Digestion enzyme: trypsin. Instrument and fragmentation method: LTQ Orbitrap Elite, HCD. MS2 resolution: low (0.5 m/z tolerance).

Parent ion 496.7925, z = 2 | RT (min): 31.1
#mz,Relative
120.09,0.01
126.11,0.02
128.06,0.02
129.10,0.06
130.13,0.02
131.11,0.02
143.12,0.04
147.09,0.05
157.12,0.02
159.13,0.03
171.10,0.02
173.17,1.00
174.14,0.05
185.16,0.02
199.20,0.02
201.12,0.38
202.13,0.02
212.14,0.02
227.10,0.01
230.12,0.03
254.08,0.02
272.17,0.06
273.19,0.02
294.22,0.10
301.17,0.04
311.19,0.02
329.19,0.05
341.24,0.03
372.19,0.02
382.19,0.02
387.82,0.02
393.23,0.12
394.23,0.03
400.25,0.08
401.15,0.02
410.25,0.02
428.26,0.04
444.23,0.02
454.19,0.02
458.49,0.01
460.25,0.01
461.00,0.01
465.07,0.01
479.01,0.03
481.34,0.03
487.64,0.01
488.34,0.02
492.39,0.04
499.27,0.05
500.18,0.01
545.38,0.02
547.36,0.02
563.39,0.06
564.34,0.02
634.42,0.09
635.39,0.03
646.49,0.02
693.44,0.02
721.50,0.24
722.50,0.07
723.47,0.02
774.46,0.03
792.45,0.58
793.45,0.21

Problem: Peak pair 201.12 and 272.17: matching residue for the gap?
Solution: Observed difference: 71.05. Matching residue: alanine (A). Residue mass: 71.04.

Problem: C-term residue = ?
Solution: Lysine, symbol K.

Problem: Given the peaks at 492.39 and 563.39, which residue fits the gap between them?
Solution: The separation is 71.00, consistent with alanine (A) at residue mass 71.04.

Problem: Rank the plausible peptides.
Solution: SLASAAVVFK
Confidence in the match: high

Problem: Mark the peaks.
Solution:
147.09 y1
294.22 y2
393.23 y3
492.39 y4
563.39 y5
634.42 y6
721.50 y7
792.45 y8
201.12 b2
272.17 b3
129.10 y1-H2O
774.46 y8-H2O
341.24 b4-H2O
173.17 a2
394.23 y3 isotope
564.34 y5 isotope
635.39 y6 isotope
722.50 y7 isotope
793.45 y8 isotope

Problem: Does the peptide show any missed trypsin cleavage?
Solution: Missed cleavages: none.

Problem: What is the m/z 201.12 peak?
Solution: You are looking at b2 at m/z 201.12, which corresponds to the first 2 residues (SL), charge 1+.